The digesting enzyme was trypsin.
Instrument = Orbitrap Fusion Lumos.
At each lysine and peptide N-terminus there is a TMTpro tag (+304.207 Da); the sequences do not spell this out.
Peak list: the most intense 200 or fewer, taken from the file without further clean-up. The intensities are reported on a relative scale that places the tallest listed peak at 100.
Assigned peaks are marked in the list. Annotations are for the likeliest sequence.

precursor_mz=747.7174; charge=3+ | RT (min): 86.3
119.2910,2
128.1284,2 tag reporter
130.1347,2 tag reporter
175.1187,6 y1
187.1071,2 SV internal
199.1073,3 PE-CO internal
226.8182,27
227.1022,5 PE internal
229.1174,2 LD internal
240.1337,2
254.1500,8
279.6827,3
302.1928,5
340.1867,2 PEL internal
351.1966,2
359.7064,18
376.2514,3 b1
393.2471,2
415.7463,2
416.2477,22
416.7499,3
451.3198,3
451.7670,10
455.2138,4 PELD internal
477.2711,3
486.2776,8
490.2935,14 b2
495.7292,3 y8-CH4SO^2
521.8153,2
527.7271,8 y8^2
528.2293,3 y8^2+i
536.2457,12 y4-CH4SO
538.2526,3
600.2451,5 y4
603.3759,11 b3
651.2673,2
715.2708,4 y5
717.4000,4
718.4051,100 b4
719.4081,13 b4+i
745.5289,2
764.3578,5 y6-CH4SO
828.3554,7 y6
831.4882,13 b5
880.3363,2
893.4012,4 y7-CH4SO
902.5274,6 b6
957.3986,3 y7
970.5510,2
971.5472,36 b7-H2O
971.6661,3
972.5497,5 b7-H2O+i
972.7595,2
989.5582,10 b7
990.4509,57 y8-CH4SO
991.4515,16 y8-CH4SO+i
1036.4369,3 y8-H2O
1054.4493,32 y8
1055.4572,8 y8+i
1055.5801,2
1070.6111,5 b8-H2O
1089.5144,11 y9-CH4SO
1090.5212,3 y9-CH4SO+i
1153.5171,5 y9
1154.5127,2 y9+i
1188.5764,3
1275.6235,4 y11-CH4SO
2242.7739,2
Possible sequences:
#1 ANLDLASVVPELDM[+15.9949]YDR [almost certain]
Modified residues: oxidation on M14 | Monoisotopic mass: 2240.1319 Da | Intensity explained: 74% | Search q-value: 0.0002